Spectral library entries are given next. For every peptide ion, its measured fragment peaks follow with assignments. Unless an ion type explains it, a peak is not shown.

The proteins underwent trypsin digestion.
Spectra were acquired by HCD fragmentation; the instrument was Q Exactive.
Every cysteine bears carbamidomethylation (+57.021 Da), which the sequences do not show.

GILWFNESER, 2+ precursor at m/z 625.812
87.056 ... 43 immonium N; 102.055 ... 42 immonium E; 120.081 ... 204 immonium F; 143.118 ... 453 a2; 159.092 ... 329 immonium W
171.113 ... 375 b2; 175.119 ... 191 y1; 272.175 ... 202 int(LW-CO); 284.197 ... 240 b3; 300.171 ... 172 int(LW)
391.195 ... 69 y3; 470.278 ... 63 b4; 475.703 ... 94 y7-NH3^2; 484.212 ... 60 y7^2; 520.235 ... 71 y4
540.759 ... 49 y8^2; 634.278 ... 384 y5; 781.346 ... 999 y6; 967.425 ... 682 y7; 1080.510 ... 197 y8
Conf.: 99%

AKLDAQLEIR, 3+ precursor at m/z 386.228
84.045 ... 433 immonium E-H2O; 84.081 ... 392 immonium K-NH3; 86.097 ... 999 immonium L/I; 101.071 ... 176 immonium Q; 158.092 ... 87 y1-NH3
175.119 ... 483 y1; 288.203 ... 355 y2; 417.245 ... 281 y3; 428.250 ... 66 b4; 530.331 ... 229 y4
641.359 ... 74 y5-NH3
Conf.: 98%

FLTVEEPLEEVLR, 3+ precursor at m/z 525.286
120.081 ... 441 immonium F; 173.128 ... 217 int(TV-CO); 175.119 ... 211 y1; 183.149 ... 141 int(PL-CO); 201.123 ... 165 int(TV)
211.144 ... 79 int(PL); 229.118 ... 68 int(VE); 233.164 ... 307 a2; 241.081 ... 68 int(EE-H2O); 259.092 ... 87 int(EE)
261.159 ... 134 b2; 271.175 ... 38 y2-NH3; 288.202 ... 163 y2; 330.166 ... 75 int(TVE); 340.187 ... 51 int(EPL)
344.196 ... 87 b3-H2O; 356.144 ... 56 int(EEP); 358.162 ... 45 int(VEE); 362.207 ... 76 b3; 387.271 ... 215 y3
419.243 ... 39 y7-H2O^2; 428.250 ... 315 y7^2; 443.264 ... 81 b4-H2O; 459.206 ... 55 int(TVEE); 498.303 ... 41 y4-H2O
516.314 ... 474 y4; 548.281 ... 42 y9-H2O^2; 590.313 ... 58 b5; 627.346 ... 110 y5-H2O; 645.356 ... 999 y5
701.349 ... 204 b6-H2O; 719.360 ... 166 b6; 758.440 ... 221 y6; 816.415 ... 50 b7; 855.491 ... 331 y7
984.537 ... 59 y8; 1113.576 ... 104 y9
Conf.: 99%

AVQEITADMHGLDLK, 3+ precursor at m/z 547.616
129.102 ... 676 y1-H2O; 130.086 ... 124 y1-NH3; 143.118 ... 999 a2; 147.113 ... 314 y1; 171.113 ... 438 b2
260.197 ... 705 y2; 299.171 ... 154 b3; 500.248 ... 159 y9^2; 545.331 ... 239 y5; 550.774 ... 398 y10^2
607.316 ... 185 y11^2; 662.834 ... 129 y12-H2O^2; 682.386 ... 218 y6; 726.860 ... 252 y13-H2O^2; 727.355 ... 333 y13-NH3^2
813.429 ... 127 y7; 928.449 ... 163 y8; 999.491 ... 186 y9; 1100.536 ... 240 y10
Conf.: 99%

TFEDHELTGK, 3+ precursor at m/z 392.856
84.045 ... 160 immonium E-H2O; 84.081 ... 293 immonium K-NH3; 86.097 ... 999 immonium L/I; 102.055 ... 77 immonium E; 110.072 ... 144 immonium H
120.081 ... 407 immonium F; 129.102 ... 548 y1-H2O; 130.086 ... 154 y1-NH3; 147.113 ... 275 y1; 186.123 ... 62 y2-H2O
201.122 ... 55 y4-NH3^2; 204.134 ... 179 y2; 221.128 ... 484 a2; 249.123 ... 108 b2; 305.182 ... 106 y3
342.686 ... 117 y6^2; 400.201 ... 99 y7^2; 455.717 ... 284 y8-H2O^2; 464.723 ... 104 y8^2; 538.255 ... 230 y9^2
547.309 ... 76 y5
Conf.: 99%